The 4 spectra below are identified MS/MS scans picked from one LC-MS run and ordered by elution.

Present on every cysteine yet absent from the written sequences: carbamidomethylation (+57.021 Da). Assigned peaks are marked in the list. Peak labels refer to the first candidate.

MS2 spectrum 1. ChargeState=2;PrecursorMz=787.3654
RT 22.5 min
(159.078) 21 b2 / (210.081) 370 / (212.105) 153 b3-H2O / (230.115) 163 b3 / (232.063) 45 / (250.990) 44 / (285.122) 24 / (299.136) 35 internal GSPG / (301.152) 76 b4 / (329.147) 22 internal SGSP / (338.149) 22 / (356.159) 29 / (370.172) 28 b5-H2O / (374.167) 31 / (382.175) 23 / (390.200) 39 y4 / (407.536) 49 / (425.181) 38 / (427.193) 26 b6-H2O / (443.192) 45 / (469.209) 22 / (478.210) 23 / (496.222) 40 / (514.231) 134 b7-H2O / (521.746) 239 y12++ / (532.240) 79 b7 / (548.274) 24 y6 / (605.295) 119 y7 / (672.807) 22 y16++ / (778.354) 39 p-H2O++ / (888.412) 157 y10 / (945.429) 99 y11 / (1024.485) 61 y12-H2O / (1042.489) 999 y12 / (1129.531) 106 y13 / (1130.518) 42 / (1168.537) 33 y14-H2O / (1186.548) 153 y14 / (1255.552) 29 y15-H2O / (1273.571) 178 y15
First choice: ASAASGSPGPGEGSAGGEK
Certainty: firm
Competing matches: none
Molecular formula: C62H100N20O28
Intensity explained: 78%
Bond coverage: 11 of 18
Species: Homo sapiens
Order taken from the database: A1-S2, P10-E12, S14-A15, G16-K19

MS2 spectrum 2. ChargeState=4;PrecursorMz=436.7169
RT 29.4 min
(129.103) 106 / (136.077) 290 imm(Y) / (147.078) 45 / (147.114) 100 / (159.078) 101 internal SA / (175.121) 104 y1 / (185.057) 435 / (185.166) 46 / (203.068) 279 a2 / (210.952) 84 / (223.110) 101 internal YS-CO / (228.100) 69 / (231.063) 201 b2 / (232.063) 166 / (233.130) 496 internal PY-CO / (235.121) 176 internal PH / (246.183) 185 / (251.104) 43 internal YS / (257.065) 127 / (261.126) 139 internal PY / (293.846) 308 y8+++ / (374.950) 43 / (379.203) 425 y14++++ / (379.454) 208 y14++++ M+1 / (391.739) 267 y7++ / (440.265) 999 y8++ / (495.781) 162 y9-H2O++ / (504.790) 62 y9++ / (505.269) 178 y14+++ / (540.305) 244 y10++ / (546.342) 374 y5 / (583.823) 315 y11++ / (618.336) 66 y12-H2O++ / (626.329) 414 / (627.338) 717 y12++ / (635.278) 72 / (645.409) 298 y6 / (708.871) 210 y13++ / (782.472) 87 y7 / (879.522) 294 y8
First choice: DDPYSSAEPHVSGVKR
Certainty: firm
Competing matches: none
Molecular formula: C74H114N22O27
Intensity explained: 79%
Bond coverage: 11 of 15
Species: Homo sapiens
Order taken from the database: S12-K15

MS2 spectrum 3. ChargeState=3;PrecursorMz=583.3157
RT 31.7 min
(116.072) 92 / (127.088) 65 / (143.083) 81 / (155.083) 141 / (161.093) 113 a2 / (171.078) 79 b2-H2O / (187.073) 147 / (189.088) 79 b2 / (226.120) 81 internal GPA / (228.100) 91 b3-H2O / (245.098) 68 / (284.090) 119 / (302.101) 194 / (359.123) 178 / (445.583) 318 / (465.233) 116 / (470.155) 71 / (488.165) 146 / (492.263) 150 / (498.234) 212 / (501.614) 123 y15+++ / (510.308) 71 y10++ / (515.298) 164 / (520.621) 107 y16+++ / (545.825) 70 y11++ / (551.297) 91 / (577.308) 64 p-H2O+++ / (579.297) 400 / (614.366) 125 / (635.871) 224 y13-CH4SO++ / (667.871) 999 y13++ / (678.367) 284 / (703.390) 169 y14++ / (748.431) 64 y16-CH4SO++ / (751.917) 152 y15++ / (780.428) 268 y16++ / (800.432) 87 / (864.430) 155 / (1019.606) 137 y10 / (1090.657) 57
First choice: STGPAPM(ox)APPRAPGPLSK
Certainty: good
Competing matches: none
Molecular formula: C76H126N22O23S
Intensity explained: 46%
Bond coverage: 6 of 17
Species: Homo sapiens
Order taken from the database: S1-T2, P6-M7, P9-K18

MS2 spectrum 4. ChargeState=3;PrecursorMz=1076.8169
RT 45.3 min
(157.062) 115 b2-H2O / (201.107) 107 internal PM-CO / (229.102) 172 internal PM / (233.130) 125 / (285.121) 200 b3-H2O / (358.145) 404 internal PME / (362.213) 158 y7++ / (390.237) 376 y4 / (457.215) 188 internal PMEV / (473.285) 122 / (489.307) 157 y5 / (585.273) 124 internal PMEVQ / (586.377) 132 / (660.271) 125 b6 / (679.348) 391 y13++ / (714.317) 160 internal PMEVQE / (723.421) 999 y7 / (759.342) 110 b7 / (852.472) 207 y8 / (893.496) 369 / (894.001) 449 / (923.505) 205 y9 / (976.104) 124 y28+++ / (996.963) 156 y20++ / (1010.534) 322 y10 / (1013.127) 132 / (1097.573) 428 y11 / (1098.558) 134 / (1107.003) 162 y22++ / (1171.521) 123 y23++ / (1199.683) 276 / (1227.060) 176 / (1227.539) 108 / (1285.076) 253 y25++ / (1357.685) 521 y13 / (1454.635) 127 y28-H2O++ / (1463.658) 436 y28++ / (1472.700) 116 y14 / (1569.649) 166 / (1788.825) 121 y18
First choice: SSQPMEVQEGYGFGSGDDPYSSAEPHVSGVK
Certainty: firm
Competing matches: none
Molecular formula: C138H202N36O52S
Intensity explained: 76%
Bond coverage: 16 of 30
Species: Homo sapiens
Order taken from the database: S1-Q3, P4-E6, G10-Y11, G12-F13, G14-D17, P19-Y20, P25-H26, S28-K31

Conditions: The specimen is from Homo sapiens. Precursors were fragmented using HCD.